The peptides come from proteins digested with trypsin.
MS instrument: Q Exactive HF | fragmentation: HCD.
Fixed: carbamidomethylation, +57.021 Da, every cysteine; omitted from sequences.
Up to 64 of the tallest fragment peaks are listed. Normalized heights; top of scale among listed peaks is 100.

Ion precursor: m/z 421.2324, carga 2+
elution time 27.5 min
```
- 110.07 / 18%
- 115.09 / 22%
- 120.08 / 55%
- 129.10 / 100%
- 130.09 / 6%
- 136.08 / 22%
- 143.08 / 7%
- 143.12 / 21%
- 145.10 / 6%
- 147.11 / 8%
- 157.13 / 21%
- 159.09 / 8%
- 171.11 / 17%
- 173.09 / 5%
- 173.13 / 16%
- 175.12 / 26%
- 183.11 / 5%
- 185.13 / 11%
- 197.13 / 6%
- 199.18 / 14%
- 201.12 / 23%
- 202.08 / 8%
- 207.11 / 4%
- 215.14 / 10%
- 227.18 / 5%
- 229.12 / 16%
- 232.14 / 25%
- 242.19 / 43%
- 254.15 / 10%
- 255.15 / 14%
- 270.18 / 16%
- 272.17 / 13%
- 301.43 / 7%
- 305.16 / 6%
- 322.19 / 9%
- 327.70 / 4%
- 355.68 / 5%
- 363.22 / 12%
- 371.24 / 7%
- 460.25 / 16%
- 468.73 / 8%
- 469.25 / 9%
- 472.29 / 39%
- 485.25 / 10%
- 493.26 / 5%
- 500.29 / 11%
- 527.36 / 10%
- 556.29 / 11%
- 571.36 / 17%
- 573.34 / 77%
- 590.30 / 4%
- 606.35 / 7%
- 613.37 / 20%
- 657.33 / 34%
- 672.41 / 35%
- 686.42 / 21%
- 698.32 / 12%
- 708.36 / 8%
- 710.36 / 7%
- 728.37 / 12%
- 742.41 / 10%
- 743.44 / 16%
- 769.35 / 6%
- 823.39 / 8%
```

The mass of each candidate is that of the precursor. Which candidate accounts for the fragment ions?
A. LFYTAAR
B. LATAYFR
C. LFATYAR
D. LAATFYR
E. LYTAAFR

B, LATAYFR. Match counts for b and y ions: 2 for A, 7 for B, 2 for C, 5 for D and 3 for E.

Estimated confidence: confident
Annotation: y1 175.12 | y2 322.19 | y3 485.25 | y4 556.29 | y5 657.33 | y6 728.37 | b2 185.13 | y2-NH3 305.16 | y6-H2O 710.36 | y6-H2O^2 355.68 | a2 157.13 | imm(F) 120.08 | imm(Y) 136.08